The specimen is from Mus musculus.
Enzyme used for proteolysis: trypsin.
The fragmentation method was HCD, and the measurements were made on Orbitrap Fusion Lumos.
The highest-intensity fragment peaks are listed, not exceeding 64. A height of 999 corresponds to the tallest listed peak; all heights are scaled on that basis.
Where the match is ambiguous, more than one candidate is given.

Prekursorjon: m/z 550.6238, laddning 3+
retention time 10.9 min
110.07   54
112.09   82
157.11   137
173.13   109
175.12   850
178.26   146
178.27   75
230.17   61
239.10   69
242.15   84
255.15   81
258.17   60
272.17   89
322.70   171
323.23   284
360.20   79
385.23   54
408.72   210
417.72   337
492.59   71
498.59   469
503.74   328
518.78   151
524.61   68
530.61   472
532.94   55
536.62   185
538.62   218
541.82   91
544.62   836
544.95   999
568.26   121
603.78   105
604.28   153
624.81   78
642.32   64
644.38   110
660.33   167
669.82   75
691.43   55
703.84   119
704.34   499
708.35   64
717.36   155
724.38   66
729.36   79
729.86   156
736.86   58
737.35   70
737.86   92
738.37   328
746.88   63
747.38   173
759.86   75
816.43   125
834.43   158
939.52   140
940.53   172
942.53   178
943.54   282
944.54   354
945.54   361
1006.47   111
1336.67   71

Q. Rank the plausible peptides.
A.
* (+304.21)-REEDGDELARR, 99%

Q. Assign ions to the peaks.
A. 112.09 imm(R-NH3), 157.11 y1-H2O, 175.12 y1, 258.17 y4++, 322.70 y5++, 360.20 b3++, 385.23 y3-NH3, 408.72 y7++, 417.72 b4++, 503.74 b6++, 544.62 precursor-H2O+++, 544.95 precursor-NH3+++, 568.26 b7++, 624.81 b8++, 644.38 y5, 660.33 b9++, 729.86 b10-NH3++, 738.37 b10++, 816.43 y7, 834.43 b4, 1006.47 b6